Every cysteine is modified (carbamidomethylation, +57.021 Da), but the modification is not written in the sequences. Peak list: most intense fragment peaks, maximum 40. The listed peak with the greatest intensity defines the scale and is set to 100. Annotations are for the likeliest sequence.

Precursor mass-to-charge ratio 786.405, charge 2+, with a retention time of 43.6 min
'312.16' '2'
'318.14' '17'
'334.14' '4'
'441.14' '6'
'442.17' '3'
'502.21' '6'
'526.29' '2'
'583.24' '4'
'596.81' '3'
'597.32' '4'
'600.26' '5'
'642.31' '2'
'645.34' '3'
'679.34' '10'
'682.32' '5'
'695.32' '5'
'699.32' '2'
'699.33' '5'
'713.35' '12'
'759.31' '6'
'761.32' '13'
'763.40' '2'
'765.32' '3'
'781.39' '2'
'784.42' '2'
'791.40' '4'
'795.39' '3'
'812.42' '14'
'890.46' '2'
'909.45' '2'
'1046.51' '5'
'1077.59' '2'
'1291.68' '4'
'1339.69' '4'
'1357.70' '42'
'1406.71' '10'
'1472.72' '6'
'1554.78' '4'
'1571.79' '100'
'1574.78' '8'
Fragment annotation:
441.14,y3
682.32,y5
781.39,y6
909.45,y7
1046.51,y8
1357.70,y11
679.34,y11(2+)
1472.72,y12
312.16,b3
526.29,b5
791.40,b7
890.46,b8
1291.68,b11
1406.71,b12
1339.69,y11-18
645.34,b6-18
1571.79,parent
Best hit: VDPLTHQVKICDF - 0.50; or VDPLTHQVKLCDF - 0.50
Mass alone cannot separate the I and L versions.
Precursor neutral mass: 1570.795 Da

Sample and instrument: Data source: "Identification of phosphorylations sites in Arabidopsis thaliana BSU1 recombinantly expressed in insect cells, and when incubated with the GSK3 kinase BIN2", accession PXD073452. The biological material was derived from Arabidopsis thaliana. Proteolytic enzyme: chymotrypsin.